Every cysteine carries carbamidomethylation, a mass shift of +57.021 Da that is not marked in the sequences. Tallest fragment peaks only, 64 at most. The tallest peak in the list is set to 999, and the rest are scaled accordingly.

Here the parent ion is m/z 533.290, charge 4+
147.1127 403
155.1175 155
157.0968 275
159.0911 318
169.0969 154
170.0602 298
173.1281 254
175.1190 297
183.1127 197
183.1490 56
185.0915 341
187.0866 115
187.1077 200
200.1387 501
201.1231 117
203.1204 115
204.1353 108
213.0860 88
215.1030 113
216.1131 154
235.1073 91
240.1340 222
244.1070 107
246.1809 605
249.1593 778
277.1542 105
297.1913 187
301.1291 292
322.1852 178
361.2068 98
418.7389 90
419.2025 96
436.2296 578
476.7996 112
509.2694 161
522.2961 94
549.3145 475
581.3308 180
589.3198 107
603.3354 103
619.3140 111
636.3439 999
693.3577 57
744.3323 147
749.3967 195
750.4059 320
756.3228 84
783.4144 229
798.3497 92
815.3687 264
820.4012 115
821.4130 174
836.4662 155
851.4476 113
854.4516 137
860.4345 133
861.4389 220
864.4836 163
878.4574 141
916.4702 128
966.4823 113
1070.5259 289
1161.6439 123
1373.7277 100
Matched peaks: 249.1593 a2, 246.1809 y2, 147.1127 y1, 297.1913 internal PAK, 581.3308 y10 2+, 864.4836 y7, 509.2694 internal PAKPD, 836.4662 b8-H2O, 1161.6439 y10, 589.3198 y5, 277.1542 b2, 1373.7277 y12, 361.2068 y3, 418.7389 b8-H2O 2+
Plausible peptides:
1. YLPSPAKPDPSIFKDLDVK, probability 90%
Mods: none | Formula: C100H156N22O29 | Monoisotopic mass: 2129.1409 Da | Intensity explained: 24% | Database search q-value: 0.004 | Observed mass: 2129.131 Da | Order not fixed by the main ion series: Y1-L2, P3-K7, P8-D9, P10-I12, F13-K14, D15-L16

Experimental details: Proteins were cut into peptides with trypsin.